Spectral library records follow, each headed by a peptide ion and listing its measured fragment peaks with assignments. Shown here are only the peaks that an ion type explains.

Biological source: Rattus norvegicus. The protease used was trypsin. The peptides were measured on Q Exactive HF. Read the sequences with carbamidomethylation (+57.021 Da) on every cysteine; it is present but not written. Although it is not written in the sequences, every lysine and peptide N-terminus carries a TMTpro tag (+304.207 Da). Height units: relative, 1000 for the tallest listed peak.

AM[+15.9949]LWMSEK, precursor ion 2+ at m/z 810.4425
305.214	299 = cleaved tag
348.256	169 = a1
376.251	470 = b1
451.320	693 = y1
459.288	213 = b2-CH4SO
523.287	191 = b2
572.372	296 = b3-CH4SO
580.362	182 = y2
636.369	227 = b3
667.395	591 = y3
758.452	372 = b4-CH4SO
798.435	557 = y4
822.450	244 = b4
889.492	315 = b5-CH4SO
953.491	161 = b5
976.525	132 = b6-CH4SO
984.514	438 = y5
1097.600	193 = y6
1105.567	172 = b7-CH4SO
1180.636	253 = y7-CH4SO
1619.878	1000 = precursor
Conf.: firm

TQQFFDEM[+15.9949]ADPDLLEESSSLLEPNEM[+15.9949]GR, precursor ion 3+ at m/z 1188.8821
120.081	77 = Imm-F
213.087	231 = internal DP
326.171	231 = internal PDL
328.114	103 = internal DPD
334.107	69 = internal M[+15.9949]AD
406.262	73 = b1
534.321	105 = b2
568.298	92 = internal PDLLE
655.316	786 = y6-CH4SO
662.379	291 = b3
719.314	1000 = y6
784.359	343 = y7-CH4SO
809.448	464 = b4
848.356	430 = y7
897.442	269 = y8-CH4SO
956.516	478 = b5
961.441	307 = y8
1010.527	111 = y9-CH4SO
1071.543	415 = b6
1074.523	102 = y9
1097.559	139 = y10-CH4SO
1161.553	102 = y10
1184.591	125 = y11-CH4SO
1200.585	398 = b7
1248.589	81 = y11
1271.623	155 = y12-CH4SO
1335.621	114 = y12
1347.621	281 = b8
1400.661	122 = y13-CH4SO
1418.658	270 = b9
1469.687	369 = b10-CH4SO
1515.671	123 = b10-H2O
1529.709	118 = y14-CH4SO
1533.686	834 = b10
1593.706	77 = y14
1681.767	118 = b12-CH4SO
1745.764	94 = b12
Conf.: firm